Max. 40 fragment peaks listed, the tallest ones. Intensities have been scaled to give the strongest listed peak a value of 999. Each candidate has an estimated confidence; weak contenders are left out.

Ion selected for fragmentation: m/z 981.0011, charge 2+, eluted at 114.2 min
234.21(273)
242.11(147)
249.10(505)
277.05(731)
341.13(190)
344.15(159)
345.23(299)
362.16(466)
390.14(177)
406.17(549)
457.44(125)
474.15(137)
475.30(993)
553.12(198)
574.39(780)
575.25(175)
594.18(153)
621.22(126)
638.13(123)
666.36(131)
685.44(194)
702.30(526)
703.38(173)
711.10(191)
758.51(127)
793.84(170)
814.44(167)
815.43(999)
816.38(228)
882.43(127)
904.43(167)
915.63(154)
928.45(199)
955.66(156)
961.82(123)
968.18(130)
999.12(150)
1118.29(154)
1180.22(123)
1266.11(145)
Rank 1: YLEFISEC(triox)IIQVLQSK [90%]
PTMs: trioxidation on C8 | Elemental formula: C88H141N19O29S | Monoisotopic mass: 1959.9863 Da | Precursor error: +0.7 ppm | Intensity explained: 71% | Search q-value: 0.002 | Organism: Homo sapiens | Residues the ladder does not order: Y1-L2, S6-E7, S15-K16
Matched peaks:
| m/z | ion |
|---|---|
| 815.43 | y7+ |
| 475.30 | y4+ |
| 574.39 | y5+ |
| 277.05 | b2+ |
| 406.17 | b3+ |
| 702.30 | y6+ |
| 249.10 | a2+ |
| 362.16 | y3+ |
| 345.23 | y3-NH3+ |
| 234.21 | y2+ |
| 816.38 | y7+ 13C |
| 928.45 | y8+ |
| 553.12 | b4+ |
| 685.44 | y6-NH3+ |
| 575.25 | y5+ 13C |
| 703.38 | y6+ 13C |
| 344.15 | y3-H2O+ |
| 666.36 | b5+ |
| 882.43 | b7+ |

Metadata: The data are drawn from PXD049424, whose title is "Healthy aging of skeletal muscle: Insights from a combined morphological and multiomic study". This one is from Homo sapiens. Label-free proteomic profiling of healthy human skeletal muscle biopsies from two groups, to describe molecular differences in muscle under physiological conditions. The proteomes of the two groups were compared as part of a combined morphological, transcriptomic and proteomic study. Sample conditions: material: skeletal muscle biopsy; clinical group: healthy (no neuromuscular disorder); extract: whole tissue protein lysate, tryptic digest. Proteins were digested with trypsin. Which instrument and fragmentation? Orbitrap Fusion Lumos and HCD. MS2 resolution: low (0.5 m/z tolerance).